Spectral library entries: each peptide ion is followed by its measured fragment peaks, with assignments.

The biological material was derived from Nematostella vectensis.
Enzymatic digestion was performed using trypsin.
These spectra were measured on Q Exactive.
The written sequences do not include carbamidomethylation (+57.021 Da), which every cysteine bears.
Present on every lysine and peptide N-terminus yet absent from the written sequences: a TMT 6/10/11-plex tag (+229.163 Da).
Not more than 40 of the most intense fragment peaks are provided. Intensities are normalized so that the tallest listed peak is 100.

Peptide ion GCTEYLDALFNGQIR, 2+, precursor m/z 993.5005
110.07[14]; 120.08[29] imm. F; 136.08[13] imm. Y; 140.05[25]; 158.09[11] y1-NH3;
175.12[53] y1; 176.16[15]; 188.16[14]; 230.17[79] whole tag; 271.18[10] y2-NH3;
287.19[17] b1; 343.25[9]; 376.27[14]; 419.23[16] a2; 447.22[19] b2;
473.28[12] y4; 520.27[10] a3; 548.27[12] b3; 587.32[9] y5; 649.32[14] a4;
677.31[48] b4; 734.39[12] y6; 812.38[12] a5; 840.37[35] b5; 847.48[8] y7;
918.51[100] y8; 953.46[18] b6; 971.48[9]; 1033.54[24] y9; 1068.48[72] b7;
1139.52[39] b8; 1146.62[14] y10; 1252.60[22] b9; 1309.69[20] y11; 1438.73[11] y12;
1539.77[10] y13; 1756.83[10]; 1810.84[11]; 1827.86[33]; 1967.98[15]
Match probability: 0.99